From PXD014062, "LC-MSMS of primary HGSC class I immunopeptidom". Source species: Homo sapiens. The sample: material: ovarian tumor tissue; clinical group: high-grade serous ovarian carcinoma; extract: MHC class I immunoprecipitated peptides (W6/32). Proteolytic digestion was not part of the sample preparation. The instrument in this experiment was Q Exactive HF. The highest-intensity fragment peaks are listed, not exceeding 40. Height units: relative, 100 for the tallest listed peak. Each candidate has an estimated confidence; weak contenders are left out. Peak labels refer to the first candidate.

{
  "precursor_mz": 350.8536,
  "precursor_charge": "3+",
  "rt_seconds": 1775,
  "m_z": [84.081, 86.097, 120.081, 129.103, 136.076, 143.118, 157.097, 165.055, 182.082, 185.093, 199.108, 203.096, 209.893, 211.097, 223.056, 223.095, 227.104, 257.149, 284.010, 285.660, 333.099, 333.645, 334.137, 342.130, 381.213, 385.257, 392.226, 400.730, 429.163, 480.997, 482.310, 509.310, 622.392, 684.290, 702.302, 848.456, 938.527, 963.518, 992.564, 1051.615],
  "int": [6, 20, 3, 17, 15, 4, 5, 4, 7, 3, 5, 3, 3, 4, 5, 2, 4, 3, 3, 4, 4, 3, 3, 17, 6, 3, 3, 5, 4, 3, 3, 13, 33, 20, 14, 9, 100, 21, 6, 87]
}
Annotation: y1 = 182.082; y3 = 381.213; y4 = 509.310; y5 = 622.392; y8 = 963.518; b2 = 185.093; b4 = 429.163; y7-H2O = 848.456; a2 = 157.097; PED internal = 342.130; imm K-NH3 = 84.081; imm L/I = 86.097; imm Y = 136.076
Proposed peptides:
1. SPEDIKKAY: confident, 99%
Mods: none; Mass error: -0.3 ppm; Order not fixed by the main ion series: E3-D4, K7-A8